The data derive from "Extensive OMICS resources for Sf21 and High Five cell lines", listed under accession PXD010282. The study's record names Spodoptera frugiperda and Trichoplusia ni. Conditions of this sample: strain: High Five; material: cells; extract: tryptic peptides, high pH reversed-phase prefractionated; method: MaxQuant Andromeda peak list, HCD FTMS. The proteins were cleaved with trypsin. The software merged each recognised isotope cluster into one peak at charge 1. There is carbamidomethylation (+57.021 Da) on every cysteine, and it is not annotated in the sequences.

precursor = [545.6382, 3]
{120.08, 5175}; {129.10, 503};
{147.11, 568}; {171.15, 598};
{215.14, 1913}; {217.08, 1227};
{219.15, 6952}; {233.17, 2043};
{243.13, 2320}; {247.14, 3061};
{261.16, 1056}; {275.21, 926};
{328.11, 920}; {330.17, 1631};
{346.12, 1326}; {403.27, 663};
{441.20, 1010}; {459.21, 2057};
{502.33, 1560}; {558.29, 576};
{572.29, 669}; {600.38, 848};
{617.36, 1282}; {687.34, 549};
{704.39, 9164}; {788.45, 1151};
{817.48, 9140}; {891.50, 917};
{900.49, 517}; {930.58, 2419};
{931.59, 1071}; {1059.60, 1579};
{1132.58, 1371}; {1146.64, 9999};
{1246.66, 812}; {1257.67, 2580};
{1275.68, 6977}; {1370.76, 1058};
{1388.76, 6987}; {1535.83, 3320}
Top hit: VFIESEIISDVQKK
Reliability: high, 99%
Not ruled out: n/a
Modifications: none | Theoretical neutral mass: 1633.8927 Da | Precursor mass error: +0.1 ppm | Intensity explained: 91% | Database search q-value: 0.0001 | From protein: Nesprin-1-like isoform X1 (LOC113497210, A0A7E5VVT2) | Organism: Trichoplusia ni
Fragment matches:
m/z 120.08: F immonium
m/z 129.10: y1-H2O
m/z 147.11: y1
m/z 215.14: internal IE-CO
m/z 217.08: internal ES
m/z 219.15: a2
m/z 233.17: internal FI-CO
m/z 243.13: internal IE
m/z 247.14: b2
m/z 261.16: internal FI
m/z 275.21: y2
m/z 328.11: internal ESE-H2O
m/z 330.17: internal IES
m/z 346.12: internal ESE
m/z 403.27: y3
m/z 459.21: internal IESE
m/z 502.33: y4
m/z 558.29: b5-H2O
m/z 617.36: y5
m/z 687.34: b6-H2O
m/z 704.39: y6
m/z 817.48: y7
m/z 930.58: y8
m/z 1059.60: y9
m/z 1146.64: y10
m/z 1257.67: y11-H2O
m/z 1275.68: y11
m/z 1370.76: y12-H2O
m/z 1388.76: y12
m/z 1535.83: y13